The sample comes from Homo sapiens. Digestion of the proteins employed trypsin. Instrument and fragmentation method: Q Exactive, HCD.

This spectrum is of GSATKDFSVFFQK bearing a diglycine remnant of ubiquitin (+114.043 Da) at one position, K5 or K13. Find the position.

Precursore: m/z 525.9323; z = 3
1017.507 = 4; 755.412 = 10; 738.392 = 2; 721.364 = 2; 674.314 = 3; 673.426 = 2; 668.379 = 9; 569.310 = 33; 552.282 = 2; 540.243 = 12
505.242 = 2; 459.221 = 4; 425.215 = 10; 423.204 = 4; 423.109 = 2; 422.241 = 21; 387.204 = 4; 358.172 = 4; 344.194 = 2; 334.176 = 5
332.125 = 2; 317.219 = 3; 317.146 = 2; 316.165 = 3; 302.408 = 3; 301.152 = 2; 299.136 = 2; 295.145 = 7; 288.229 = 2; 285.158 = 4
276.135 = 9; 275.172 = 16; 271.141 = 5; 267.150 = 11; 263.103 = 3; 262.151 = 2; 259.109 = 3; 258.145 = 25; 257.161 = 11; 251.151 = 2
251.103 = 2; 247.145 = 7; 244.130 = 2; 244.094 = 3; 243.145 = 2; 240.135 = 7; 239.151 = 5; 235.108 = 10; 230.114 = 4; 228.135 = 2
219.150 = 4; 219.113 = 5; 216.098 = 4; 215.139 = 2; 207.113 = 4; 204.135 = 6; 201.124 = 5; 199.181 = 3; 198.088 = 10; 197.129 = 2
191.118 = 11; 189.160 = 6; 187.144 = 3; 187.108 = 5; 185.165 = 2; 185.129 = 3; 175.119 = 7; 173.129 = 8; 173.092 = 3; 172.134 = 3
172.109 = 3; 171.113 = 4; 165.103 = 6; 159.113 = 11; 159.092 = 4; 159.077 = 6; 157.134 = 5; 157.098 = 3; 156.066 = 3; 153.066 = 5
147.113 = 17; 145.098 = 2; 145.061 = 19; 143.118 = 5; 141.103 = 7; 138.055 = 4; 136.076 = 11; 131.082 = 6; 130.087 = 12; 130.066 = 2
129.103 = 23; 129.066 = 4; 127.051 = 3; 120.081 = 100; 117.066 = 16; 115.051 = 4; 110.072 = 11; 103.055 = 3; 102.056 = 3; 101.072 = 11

The modification is located at K5, i.e. GSATK(gg)DFSVFFQK. Judged by y1 at 147.113, y3 at 422.241 and y4 at 569.310, the fit is to K5 and not to K13.

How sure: very high, 99%
Identified fragments: 147.113 is y1 | 275.172 is y2 | 422.241 is y3 | 569.310 is y4 | 285.158 is y4++ | 668.379 is y5 | 755.412 is y6 | 1017.507 is y8 | 145.061 is b2 | 216.098 is b3 | 317.146 is b4 | 674.314 is b6 | 129.103 is y1-H2O | 130.087 is y1-NH3 | 257.161 is y2-H2O | 258.145 is y2-NH3 | 552.282 is y4-NH3 | 127.051 is b2-H2O | 198.088 is b3-H2O | 299.136 is b4-H2O | 271.141 is b5-H2O++ | 117.066 is a2 | 131.082 is int SA-CO | 145.098 is int AT-CO | 159.077 is int SA | 159.113 is int SV-CO | 173.092 is int AT | 187.108 is int SV | 207.113 is int FS-CO | 219.150 is int VF-CO | 235.108 is int FS | 247.145 is int VF | 263.103 is int DF | 267.150 is int FF-CO | 276.135 is int FQ | 295.145 is int FF | 316.165 is int FSV-H2O | 334.176 is int FSV | 344.194 is int TK(gg) | 358.172 is int K(gg)D | 423.204 is int FFQ | 459.221 is int TK(gg)D | 505.242 is int K(gg)DF | 101.072 is imm Q | 120.081 is imm F